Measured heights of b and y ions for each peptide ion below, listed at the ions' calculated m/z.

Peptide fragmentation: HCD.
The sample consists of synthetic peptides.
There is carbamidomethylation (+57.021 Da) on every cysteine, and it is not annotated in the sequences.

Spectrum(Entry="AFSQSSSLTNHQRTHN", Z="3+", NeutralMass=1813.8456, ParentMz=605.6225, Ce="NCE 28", mz=np.array([798.877, 691.332, 219.113, 755.361, 647.816, 306.145, 371.167, 655.327, 521.235, 1007.477, 604.300]), intensity=np.array([999, 492, 217, 197, 117, 79, 75, 67, 57, 56, 46]), assignment=["y14++", "y12++", "b2", "y13++", "y11++", "b3", "y3", "y5", "b5", "y8", "y10++"])

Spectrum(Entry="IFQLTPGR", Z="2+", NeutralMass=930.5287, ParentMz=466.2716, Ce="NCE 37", mz=np.array([543.325, 671.383, 329.193, 175.119, 430.241, 818.452, 261.160, 389.218, 232.140, 215.624, 272.166, 700.403]), intensity=np.array([999, 972, 701, 591, 535, 405, 200, 111, 65, 28, 27, 25]), assignment=["y5", "y6", "y3", "y1", "y4", "y7", "b2", "b3", "y2", "y4++", "y5++", "b6"])

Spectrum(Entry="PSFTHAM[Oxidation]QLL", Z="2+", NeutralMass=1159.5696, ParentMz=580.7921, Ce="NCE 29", mz=np.array([458.703, 916.398, 515.245, 394.673, 788.340, 245.186, 185.092, 132.102, 570.267, 641.304, 1063.524, 1029.482, 976.492, 728.376, 321.156, 433.208, 520.280, 373.245, 332.160, 829.424, 591.317]), intensity=np.array([999, 257, 181, 133, 129, 105, 93, 66, 65, 64, 63, 49, 36, 28, 28, 28, 24, 21, 18, 17, 12]), assignment=["b8++", "b8", "b9++", "b7++", "b7", "y2", "b2", "y1", "b5", "b6", "y9", "b9", "y8", "y6", "b6++", "b4", "y4", "y3", "b3", "y7", "y5"])

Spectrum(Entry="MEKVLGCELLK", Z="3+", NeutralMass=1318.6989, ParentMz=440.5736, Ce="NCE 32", mz=np.array([719.376, 832.460, 147.113, 931.528, 260.197, 502.324, 373.281, 488.254, 530.315, 662.354, 261.090, 594.836, 389.185, 331.681, 947.432, 658.359, 601.338, 818.390, 474.220, 1060.517, 416.733, 409.699, 360.191, 187.144, 1059.623, 301.173]), intensity=np.array([999, 777, 579, 494, 403, 275, 255, 246, 237, 231, 135, 134, 71, 66, 64, 62, 44, 24, 21, 19, 16, 11, 6, 6, 5, 4]), assignment=["y6", "y7", "y1", "y8", "y2", "y4", "y3", "b4", "y9++", "y5", "b2", "y10++", "b3", "y5++", "b8", "b6", "b5", "b7", "b8++", "b9", "y7++", "b7++", "y6++", "y3++", "y9", "b5++"])

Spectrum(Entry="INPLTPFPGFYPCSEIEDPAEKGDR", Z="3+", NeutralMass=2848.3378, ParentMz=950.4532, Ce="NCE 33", mz=np.array([772.395, 228.134, 1033.960, 325.187, 1602.706, 801.857, 175.119, 386.701, 475.262, 1016.464, 887.422, 347.167, 539.319, 1345.623, 1129.548, 1156.020, 883.388, 675.342, 604.305, 1765.770, 1258.591, 1107.494, 565.278, 444.215, 1505.654, 290.146, 673.315, 985.433, 338.175, 508.736, 629.799]), intensity=np.array([999, 504, 288, 265, 254, 207, 185, 178, 143, 134, 121, 111, 97, 68, 63, 60, 58, 43, 41, 33, 29, 28, 26, 25, 22, 18, 16, 13, 12, 12, 12]), assignment=["y7", "b2", "y18++", "b3", "y14", "y14++", "y1", "y7++", "y4", "y9", "y8", "y3", "b5", "y12", "y10", "y20++", "y15++", "y6", "y5", "y15", "y11", "y19++", "y10++", "y8++", "y13", "y2", "y12++", "y17++", "y6++", "y9++", "y11++"])

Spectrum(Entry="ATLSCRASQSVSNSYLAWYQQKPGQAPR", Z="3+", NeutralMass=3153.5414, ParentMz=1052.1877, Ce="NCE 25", mz=np.array([625.342, 1172.617, 1009.554, 753.437, 1358.696, 1429.734, 881.495, 725.341, 679.852, 1161.568, 586.812, 1796.860, 898.933, 343.209, 272.172, 975.468, 1725.823, 715.370, 1612.738, 771.912, 175.119, 997.498, 806.873, 1248.600]), intensity=np.array([999, 394, 249, 235, 221, 220, 218, 211, 200, 200, 169, 135, 132, 131, 122, 116, 105, 85, 82, 74, 72, 71, 60, 50]), assignment=["y6", "y10", "y9", "y7", "y11", "y12", "y8", "b14++", "y11++", "b11", "y10++", "b17", "b17++", "y3", "y2", "b9", "b16", "y12++", "b15", "y13++", "y1", "y17++", "b15++", "b12"])